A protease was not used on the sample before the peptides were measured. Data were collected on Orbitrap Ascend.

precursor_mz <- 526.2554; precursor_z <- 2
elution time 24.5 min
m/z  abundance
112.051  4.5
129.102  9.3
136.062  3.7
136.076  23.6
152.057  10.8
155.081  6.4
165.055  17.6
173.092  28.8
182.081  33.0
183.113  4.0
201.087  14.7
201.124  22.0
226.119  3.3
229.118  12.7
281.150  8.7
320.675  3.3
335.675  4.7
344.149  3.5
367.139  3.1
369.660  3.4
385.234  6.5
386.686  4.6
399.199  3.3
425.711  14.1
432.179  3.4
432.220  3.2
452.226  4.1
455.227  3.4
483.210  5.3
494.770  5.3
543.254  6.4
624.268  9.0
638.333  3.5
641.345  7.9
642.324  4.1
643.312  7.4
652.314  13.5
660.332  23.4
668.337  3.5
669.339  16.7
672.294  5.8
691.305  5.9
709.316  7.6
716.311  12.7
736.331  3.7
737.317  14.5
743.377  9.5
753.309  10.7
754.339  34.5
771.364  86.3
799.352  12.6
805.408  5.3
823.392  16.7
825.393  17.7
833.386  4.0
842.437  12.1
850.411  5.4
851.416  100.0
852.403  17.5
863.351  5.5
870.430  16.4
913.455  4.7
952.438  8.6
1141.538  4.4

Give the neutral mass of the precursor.
1050.496 Da, which is the difference m/z − 1.00728 multiplied by 2.

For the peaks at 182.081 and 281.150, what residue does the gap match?
They sit 99.069 apart, and that matches valine (V) (residue mass 99.068).

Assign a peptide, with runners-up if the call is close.
  VEDKGNQVY: 99%

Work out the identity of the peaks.
  136.08 Y immonium
  182.08 y1
  201.12 a2
  229.12 b2
  281.15 y2
  344.15 b3
  399.20 internal-GNQV
  643.31 b6
  754.34 b7-NH3
  771.36 b7
  823.39 y7
  842.44 a8
  870.43 b8
  952.44 y8

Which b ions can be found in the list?
b2, b3, b6, b7 and b8.